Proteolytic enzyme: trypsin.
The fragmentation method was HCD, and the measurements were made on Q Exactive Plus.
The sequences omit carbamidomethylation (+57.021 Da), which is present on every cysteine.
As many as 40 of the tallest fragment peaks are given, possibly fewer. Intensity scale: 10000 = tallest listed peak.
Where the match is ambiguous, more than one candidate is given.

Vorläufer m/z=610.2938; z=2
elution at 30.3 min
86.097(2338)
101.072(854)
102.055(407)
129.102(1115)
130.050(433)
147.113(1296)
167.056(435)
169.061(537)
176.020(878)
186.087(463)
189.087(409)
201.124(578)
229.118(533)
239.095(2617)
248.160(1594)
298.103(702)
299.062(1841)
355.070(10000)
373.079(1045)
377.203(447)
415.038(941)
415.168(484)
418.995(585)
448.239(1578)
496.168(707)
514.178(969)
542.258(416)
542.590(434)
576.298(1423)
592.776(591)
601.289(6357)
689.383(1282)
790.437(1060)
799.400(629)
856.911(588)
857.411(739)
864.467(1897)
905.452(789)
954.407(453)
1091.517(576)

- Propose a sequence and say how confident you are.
  QGEDTLQAETK 99%

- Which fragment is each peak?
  {"86.097": "immonium L/I", "101.072": "a1", "102.055": "immonium E", "129.102": "y1-H2O", "147.113": "y1", "169.061": "b2-NH3", "186.087": "b2", "248.160": "y2", "298.103": "b3-NH3", "377.203": "y3", "448.239": "y4", "514.178": "b5-NH3", "576.298": "y5", "601.289": "precursor-H2O^2", "689.383": "y6", "790.437": "y7", "905.452": "y8", "954.407": "b9-H2O", "1091.517": "y10"}

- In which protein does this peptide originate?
  Dehydrogenase (WBGene00091416, A0A8R1Y821, Pristionchus pacificus), residues 80 to 90.

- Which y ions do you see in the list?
  y1, y2, y3, y4, y5, y6, y7, y8 and y10.

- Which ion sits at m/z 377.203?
  The annotation at m/z 377.203 is y3, which stands for the last 3 residues (ETK), charge 1+.

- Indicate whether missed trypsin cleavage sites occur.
  No.